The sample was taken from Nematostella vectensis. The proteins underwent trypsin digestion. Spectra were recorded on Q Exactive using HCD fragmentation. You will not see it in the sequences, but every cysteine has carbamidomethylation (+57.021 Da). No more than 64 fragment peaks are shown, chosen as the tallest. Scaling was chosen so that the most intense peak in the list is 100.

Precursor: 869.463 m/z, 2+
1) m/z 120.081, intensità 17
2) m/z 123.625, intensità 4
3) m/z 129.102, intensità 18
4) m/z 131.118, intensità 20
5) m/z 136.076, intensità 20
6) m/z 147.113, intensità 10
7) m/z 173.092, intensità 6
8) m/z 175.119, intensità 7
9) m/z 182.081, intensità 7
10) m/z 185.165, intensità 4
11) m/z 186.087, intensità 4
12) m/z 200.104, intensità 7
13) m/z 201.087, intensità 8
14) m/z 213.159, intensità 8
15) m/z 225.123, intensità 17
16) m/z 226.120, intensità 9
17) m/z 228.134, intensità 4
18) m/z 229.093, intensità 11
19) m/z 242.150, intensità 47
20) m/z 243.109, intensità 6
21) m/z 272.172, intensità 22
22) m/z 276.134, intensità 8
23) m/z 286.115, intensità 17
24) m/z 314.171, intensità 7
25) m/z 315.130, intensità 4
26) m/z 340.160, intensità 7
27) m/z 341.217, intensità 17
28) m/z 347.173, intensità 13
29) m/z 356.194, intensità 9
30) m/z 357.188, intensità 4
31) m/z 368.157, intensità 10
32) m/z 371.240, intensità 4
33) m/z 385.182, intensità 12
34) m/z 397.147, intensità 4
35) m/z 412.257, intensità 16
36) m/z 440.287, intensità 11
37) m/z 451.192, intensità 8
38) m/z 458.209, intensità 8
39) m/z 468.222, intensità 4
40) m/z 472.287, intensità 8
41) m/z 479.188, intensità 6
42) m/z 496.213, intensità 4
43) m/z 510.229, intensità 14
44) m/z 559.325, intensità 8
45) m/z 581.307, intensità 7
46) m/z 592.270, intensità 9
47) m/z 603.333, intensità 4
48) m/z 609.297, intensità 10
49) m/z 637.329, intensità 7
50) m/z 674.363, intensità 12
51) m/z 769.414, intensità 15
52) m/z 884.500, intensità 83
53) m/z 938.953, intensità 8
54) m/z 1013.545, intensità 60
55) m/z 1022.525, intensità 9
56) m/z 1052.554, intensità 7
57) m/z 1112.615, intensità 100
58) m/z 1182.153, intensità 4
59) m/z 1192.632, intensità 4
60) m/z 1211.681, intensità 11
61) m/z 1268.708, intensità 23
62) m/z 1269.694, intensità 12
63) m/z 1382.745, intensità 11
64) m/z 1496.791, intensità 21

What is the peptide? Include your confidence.
LQNNGVVEPIAMTVPR
P(correct): 90%

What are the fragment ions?
1112.62 y10, 884.50 y8, 1013.55 y9, 242.15 b2, 1268.71 y12, 272.17 y2, 1496.79 y14, 225.12 b2-NH3, 286.12 internal NNG, 510.23 b5-NH3, 674.36 y6, 385.18 internal NNGV, 229.09 internal NN, 1211.68 y11, 1382.75 y13, 609.30 b6-NH3, 356.19 b3, 472.29 y4, 175.12 y1, 243.11 internal QN, 371.24 y3, 603.33 y5

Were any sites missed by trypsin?
None present.

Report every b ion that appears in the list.
b2 and b3.

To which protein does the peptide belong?
Coronin (NEMVEDRAFT_v1g206544, A7S473), residues 346 to 361.

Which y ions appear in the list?
y1, y2, y3, y4, y5, y6, y8, y9, y10, y11, y12, y13 and y14.